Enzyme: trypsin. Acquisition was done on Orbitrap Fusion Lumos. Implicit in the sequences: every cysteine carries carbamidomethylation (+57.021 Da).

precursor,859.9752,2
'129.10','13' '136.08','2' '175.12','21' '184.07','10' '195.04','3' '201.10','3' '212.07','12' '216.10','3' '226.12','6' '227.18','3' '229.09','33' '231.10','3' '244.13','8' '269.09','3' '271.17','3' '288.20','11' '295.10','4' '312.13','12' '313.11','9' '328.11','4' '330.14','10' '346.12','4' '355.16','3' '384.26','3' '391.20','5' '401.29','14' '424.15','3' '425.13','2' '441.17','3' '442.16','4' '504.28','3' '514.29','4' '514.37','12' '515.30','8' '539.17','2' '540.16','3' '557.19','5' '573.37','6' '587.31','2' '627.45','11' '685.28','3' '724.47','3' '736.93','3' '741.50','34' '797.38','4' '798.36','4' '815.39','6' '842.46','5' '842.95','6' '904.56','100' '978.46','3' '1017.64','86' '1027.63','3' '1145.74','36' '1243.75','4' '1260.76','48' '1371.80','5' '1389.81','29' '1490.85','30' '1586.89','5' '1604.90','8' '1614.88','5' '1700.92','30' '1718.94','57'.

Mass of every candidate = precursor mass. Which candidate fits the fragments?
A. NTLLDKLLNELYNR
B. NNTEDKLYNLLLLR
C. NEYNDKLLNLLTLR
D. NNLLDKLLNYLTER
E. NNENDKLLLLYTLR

Select B (NNTEDKLYNLLLLR).

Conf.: 99%
Annotated peaks: y7 at 904.56, y8 at 1017.64, p at 1718.94, y10 at 1260.76, y9 at 1145.74, y6 at 741.50, b2 at 229.09, y12 at 1490.85, y11 at 1389.81, y1 at 175.12, y3 at 401.29, b2-NH3 at 212.07, b3-H2O at 312.13, y4 at 514.37, y2 at 288.20, y5 at 627.45, b3 at 330.14, b3-NH3 at 313.11, internal DK at 244.13, y13 at 1604.90, b7 at 815.39, y9++ at 573.37, y11-H2O at 1371.80, y13-H2O at 1586.89, internal LYN at 391.20, b5-NH3 at 557.19, y10-NH3 at 1243.75, internal TED at 346.12, internal TED-H2O at 328.11, b4-NH3 at 442.16, b7-H2O at 797.38, b7-NH3 at 798.36, b4-H2O at 441.17, internal NT at 216.10, y12-H2O++ at 736.93, internal LYNL at 504.28, b6-NH3 at 685.28, internal TE at 231.10, a2 at 201.10, internal LL at 227.18, b8 at 978.46, y2-NH3 at 271.17, y3-NH3 at 384.26, y6-NH3 at 724.47, Imm-Y at 136.08